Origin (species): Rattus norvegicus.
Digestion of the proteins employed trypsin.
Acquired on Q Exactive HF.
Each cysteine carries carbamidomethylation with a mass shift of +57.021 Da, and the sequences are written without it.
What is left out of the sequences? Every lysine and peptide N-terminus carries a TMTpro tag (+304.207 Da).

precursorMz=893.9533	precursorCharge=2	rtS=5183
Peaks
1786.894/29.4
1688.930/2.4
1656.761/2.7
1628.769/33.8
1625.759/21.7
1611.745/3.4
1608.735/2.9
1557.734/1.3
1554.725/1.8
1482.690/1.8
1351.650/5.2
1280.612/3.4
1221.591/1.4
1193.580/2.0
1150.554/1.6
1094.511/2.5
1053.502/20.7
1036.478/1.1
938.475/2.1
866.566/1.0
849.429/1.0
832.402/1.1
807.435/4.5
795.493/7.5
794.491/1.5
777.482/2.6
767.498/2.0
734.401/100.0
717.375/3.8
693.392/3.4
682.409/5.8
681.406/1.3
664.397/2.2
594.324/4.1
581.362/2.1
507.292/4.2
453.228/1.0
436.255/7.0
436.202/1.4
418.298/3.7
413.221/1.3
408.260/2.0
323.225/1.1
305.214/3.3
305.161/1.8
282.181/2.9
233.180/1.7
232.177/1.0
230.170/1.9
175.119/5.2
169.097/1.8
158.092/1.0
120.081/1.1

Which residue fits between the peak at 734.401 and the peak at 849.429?
Subtraction gives 115.028, which matches the residue mass of aspartate (D) (115.027).

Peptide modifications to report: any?
No, none.

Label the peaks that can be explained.
175.12 → y1 +R
453.23 → y3 +MF
734.40 → y6 +PAL
849.43 → y7 +D
1094.51 → y9 +NM
1193.58 → y10 +V
1280.61 → y11 +S
1351.65 → y12 +A
436.26 → b1 +M
507.29 → b2 +A
594.32 → b3 +S
693.39 → b4 +V
807.44 → b5 +N
938.48 → b6 +M
1053.50 → b7 +D
1150.55 → b8 +P
1221.59 → b9 +A
158.09 → y1-NH3
305.16 → y2-NH3
436.20 → y3-NH3
717.38 → y6-NH3
832.40 → y7-NH3
1036.48 → b7-NH3
408.26 → a1
1786.89 → precursor
169.10 → int PA
282.18 → int PAL
413.22 → int PALM
120.08 → imm. F
305.21 → whole tag

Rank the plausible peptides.
1. MASVNMDPALMFR (high)

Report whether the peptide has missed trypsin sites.
Zero missed sites.